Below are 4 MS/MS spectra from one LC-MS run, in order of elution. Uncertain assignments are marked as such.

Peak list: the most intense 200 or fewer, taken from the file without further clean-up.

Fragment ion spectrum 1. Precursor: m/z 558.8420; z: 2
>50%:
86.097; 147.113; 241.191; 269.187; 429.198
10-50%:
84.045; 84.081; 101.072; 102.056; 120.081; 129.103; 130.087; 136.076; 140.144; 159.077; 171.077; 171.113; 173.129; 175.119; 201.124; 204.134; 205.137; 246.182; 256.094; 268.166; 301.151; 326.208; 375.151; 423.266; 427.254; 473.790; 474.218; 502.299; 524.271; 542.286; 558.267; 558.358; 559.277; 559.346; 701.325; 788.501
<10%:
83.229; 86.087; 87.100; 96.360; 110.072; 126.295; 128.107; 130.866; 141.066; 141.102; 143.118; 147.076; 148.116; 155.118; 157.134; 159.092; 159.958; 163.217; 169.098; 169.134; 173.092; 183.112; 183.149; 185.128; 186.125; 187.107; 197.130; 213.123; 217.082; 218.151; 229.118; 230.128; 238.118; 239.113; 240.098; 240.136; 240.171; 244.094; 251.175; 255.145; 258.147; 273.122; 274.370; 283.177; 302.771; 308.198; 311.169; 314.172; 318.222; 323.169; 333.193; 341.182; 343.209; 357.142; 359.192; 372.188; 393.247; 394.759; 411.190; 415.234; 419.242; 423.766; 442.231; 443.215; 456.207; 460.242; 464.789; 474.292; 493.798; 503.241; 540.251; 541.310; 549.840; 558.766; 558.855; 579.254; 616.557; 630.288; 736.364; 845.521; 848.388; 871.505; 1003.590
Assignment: LGTGPK[Carbamidomethyl]LFVK - fair
Precursor neutral mass: 1115.669 Da
Ions assigned: 84.081 imm(K-NH3) | 86.097 imm(L/I) | 87.100 imm(L/I) 13C | 120.081 imm(F) | 129.103 y1-H2O | 130.087 y1-NH3 | 143.118 a2 | 147.113 y1 | 148.116 y1 13C | 171.113 b2 | 246.182 y2 | 311.169 b4-H2O | 393.247 y3 | 394.759 y6++ | 423.266 y7++ | 423.766 y7++ 13C | 427.254 b8-H2O++ | 464.789 y8-H2O++ | 473.790 y8++ | 474.292 y8++ 13C | 502.299 y9++ | 549.840 prec-H2O++ | 788.501 y6 | 845.521 y7 | 871.505 b8 | 1003.590 y9

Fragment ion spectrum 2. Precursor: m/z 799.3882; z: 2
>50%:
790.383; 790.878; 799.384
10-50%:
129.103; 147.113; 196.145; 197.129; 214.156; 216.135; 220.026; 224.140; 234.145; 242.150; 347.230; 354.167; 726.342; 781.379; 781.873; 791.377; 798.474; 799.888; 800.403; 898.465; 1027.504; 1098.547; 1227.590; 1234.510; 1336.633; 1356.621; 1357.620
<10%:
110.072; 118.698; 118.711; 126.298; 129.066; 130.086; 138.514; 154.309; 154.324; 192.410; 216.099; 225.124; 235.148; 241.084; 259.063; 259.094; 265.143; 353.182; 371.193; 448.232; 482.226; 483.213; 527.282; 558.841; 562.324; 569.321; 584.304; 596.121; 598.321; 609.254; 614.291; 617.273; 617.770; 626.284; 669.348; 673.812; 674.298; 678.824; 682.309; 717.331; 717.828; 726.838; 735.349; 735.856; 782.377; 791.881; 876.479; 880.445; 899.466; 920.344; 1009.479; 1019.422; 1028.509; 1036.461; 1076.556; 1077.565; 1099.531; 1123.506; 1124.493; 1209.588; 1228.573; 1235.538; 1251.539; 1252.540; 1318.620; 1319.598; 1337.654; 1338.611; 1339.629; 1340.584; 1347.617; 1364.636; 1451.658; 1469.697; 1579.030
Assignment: QLEEAESQVSQLSK and a sodium ion in place of a proton (+21.982 Da), position not fixed by the fragments - good
Precursor neutral mass: 1596.762 Da
Ions assigned: 129.103 y1-H2O | 130.086 y1-NH3 | 147.113 y1 | 214.156 a2 | 216.099 internal SQ | 216.135 y2-H2O | 224.140 b2-H2O | 225.124 b2-NH3 | 234.145 y2 | 235.148 y2 13C | 241.084 internal EE-H2O | 242.150 b2 | 259.094 internal EE | 347.230 y3 | 353.182 b3-H2O | 354.167 b3-NH3 | 371.193 b3 | 482.226 b4-H2O | 483.213 b4-NH3 | 562.324 y5 | 614.291 y11++ | 678.824 y12++ | 726.342 y13-H2O++ | 726.838 y13-H2O++ 13C | 735.349 y13++ | 735.856 y13++ 13C | 790.383 prec-H2O++ | 790.878 prec-NH3++ | 791.377 prec-NH3++ 13C | 791.881 prec-NH3++ 13C2 | 799.384 prec++ | 799.888 prec++ 13C | 876.479 y8 | 920.344 b8-NH3 | 1009.479 y9-H2O | 1019.422 b9-NH3 | 1027.504 y9 | 1028.509 y9 13C | 1036.461 b9 | 1098.547 y10 | 1123.506 b10 | 1209.588 y11-H2O | 1227.590 y11 | 1234.510 b11-NH3 | 1251.539 b11 | 1252.540 b11 13C | 1336.633 a12 | 1338.611 y12-H2O | 1347.617 b12-NH3 | 1356.621 y12 | 1357.620 y12 13C | 1364.636 b12 | 1451.658 b13 | 1469.697 y13

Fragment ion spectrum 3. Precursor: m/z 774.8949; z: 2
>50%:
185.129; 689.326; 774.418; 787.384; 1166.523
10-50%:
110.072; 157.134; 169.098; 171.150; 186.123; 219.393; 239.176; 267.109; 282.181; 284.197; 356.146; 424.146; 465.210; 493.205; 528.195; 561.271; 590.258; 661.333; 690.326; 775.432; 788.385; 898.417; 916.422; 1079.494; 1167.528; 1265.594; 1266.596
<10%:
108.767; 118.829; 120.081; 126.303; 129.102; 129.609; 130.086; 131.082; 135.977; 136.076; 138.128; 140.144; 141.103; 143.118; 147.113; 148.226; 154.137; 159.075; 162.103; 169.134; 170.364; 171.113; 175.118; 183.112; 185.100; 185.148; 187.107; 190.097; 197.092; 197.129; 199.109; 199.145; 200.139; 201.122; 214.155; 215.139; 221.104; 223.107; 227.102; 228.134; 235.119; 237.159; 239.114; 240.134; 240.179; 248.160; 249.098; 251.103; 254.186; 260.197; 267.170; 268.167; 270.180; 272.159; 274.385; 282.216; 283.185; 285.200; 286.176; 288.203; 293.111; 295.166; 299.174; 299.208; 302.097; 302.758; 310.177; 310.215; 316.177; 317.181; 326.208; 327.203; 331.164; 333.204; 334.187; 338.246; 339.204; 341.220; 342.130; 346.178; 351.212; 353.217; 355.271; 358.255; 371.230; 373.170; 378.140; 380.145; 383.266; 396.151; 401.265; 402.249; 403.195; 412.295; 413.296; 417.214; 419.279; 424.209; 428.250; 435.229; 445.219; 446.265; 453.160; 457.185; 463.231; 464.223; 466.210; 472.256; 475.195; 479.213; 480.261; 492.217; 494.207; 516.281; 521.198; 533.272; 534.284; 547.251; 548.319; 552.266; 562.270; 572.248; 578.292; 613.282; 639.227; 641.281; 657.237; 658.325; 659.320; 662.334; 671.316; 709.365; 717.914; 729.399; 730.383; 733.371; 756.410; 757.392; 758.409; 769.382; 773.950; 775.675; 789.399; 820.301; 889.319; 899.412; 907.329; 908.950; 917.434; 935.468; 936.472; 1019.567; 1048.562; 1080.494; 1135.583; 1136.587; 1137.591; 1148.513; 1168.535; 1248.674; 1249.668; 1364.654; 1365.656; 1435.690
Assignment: IAVVSYEPEDE[Carbamidomethyl]IK - tentative; IAVVSYEPE[Carbamidomethyl]DEIK - speculative; IAVVSYEPED[Carbamidomethyl]EIK - speculative
Positional isomers that this scan does not fully resolve.
Precursor neutral mass: 1547.775 Da
Ions assigned (best match): 129.102 y1-H2O | 130.086 y1-NH3 | 136.076 imm(Y) | 147.113 y1 | 157.134 a2 | 185.129 b2 | 260.197 y2 | 268.167 internal VVS-H2O | 270.180 internal AVV | 284.197 b3 | 285.200 b3 13C | 286.176 internal VVS | 342.130 internal PED | 355.271 a4 | 356.146 internal EPE | 380.145 internal SYE | 383.266 b4 | 428.250 y3-H2O | 446.265 y3 | 479.213 internal VSYE | 528.195 internal PEDE[Carbamidomethyl] | 641.281 internal PEDE[Carbamidomethyl]I | 769.382 y6-H2O | 787.384 y6 | 788.385 y6 13C | 898.417 y7-H2O | 916.422 y7 | 917.434 y7 13C | 1079.494 y8 | 1080.494 y8 13C | 1148.513 y9-H2O | 1166.523 y9 | 1167.528 y9 13C | 1168.535 y9 13C2 | 1265.594 y10 | 1266.596 y10 13C | 1364.654 y11 | 1365.656 y11 13C | 1435.690 y12

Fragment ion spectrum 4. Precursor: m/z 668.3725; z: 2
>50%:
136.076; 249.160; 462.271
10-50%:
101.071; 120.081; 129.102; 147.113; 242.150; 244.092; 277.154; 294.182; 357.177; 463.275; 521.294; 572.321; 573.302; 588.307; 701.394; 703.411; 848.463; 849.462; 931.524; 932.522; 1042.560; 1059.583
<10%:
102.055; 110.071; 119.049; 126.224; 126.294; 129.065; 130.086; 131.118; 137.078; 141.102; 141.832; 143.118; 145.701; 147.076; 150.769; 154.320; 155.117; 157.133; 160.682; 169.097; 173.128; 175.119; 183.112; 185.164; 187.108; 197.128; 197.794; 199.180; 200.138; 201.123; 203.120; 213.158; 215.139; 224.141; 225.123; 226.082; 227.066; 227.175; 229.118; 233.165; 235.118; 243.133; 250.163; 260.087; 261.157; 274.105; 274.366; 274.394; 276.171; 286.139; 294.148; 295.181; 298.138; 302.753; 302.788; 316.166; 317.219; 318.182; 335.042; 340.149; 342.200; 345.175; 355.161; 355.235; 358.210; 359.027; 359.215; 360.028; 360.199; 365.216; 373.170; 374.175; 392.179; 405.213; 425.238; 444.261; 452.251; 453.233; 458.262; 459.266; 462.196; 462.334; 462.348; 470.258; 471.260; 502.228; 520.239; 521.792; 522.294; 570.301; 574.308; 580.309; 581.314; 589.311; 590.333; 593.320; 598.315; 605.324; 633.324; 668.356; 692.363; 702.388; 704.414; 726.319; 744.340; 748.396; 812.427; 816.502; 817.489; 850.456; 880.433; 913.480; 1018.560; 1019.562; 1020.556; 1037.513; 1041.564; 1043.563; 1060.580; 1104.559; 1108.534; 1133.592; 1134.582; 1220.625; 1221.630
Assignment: YLQDLLQPAFK - firm
Precursor neutral mass: 1334.730 Da
Ions assigned: 101.071 imm(Q) | 120.081 imm(F) | 129.102 y1-H2O | 130.086 y1-NH3 | 136.076 imm(Y) | 137.078 imm(Y) 13C | 141.102 internal PA-CO | 147.113 y1 | 169.097 internal PA | 199.180 internal LL-CO | 201.123 internal DL-CO | 227.175 internal LL | 229.118 internal DL | 242.150 internal LQ | 244.092 internal QD | 249.160 a2 | 250.163 a2 13C | 276.171 y2-H2O | 277.154 b2 | 294.182 y2 | 316.166 internal PAF | 342.200 internal DLL | 355.235 internal LLQ | 357.177 internal LQD | 365.216 y3 | 405.213 b3 | 444.261 y4-H2O | 462.271 y4 | 463.275 y4 13C | 470.258 internal LQDL | 471.260 internal LQDL 13C | 502.228 b4-H2O | 520.239 b4 | 521.294 y9-H2O++ | 521.792 y9-H2O++ 13C | 522.294 y9-H2O++ 13C2 | 573.302 y5-NH3 | 574.308 y5-NH3 13C | 590.333 y5 | 633.324 b5 | 703.411 y6 | 704.414 y6 13C | 816.502 y7 | 931.524 y8 | 932.522 y8 13C | 1041.564 y9-H2O | 1042.560 b9 | 1043.563 b9 13C | 1059.583 y9 | 1060.580 y9 13C

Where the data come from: The material is from Drosophila melanogaster. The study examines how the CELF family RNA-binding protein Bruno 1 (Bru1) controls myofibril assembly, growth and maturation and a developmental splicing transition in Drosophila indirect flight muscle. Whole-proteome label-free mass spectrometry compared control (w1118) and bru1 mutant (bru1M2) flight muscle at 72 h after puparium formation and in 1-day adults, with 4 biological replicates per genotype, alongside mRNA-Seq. Dissected flight muscle (30 flies per sample) processed with iST kit (trypsin); peptides separated on 25 cm C18 nanoLC column, 100 min gradient; Q Exactive HF, data-dependent top-10 acquisition, label-free. Digestion of the proteins employed trypsin. Mass spectrometer Q Exactive HF, fragmentation HCD.